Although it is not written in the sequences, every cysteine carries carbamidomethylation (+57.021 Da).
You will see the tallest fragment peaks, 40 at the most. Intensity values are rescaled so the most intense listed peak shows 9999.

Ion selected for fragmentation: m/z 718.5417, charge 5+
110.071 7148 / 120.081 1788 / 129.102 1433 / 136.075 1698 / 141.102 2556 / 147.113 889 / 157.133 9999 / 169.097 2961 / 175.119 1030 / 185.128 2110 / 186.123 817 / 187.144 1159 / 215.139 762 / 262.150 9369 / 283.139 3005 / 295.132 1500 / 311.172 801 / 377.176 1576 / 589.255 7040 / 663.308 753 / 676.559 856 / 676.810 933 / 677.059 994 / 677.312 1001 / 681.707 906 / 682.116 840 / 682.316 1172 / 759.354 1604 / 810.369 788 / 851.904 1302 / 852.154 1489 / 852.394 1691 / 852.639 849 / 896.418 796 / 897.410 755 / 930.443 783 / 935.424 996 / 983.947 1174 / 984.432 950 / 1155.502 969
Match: AIPANVGYHGYQHTLCTSINHVVCHGIPDDSR (confidence 0.90)
PTMs: only the fixed ones | Formula: C154H234N48O48S2 | Theoretical neutral mass: 3587.6787 Da | Measured neutral mass: 3587.672 Da | Residues the ladder does not order: A1-I2, P3-L15, C16-C24, G26-I27, P28-D29
Peak identities: 110.071 (immonium H); 136.075 (immonium Y); 141.102 (internal PA-CO); 157.133 (a2); 169.097 (internal PA); 175.119 (y1); 185.128 (b2); 187.144 (internal TL-CO); 215.139 (internal TL); 262.150 (y2); 283.139 (internal PAN); 295.132 (y5^2+); 377.176 (y3); 589.255 (y5); 759.354 (y7); 896.418 (y8); 983.947 (y17^2+)

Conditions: The peptides come from proteins digested with trypsin. The spectra come from Q Exactive, and fragmentation was by HCD.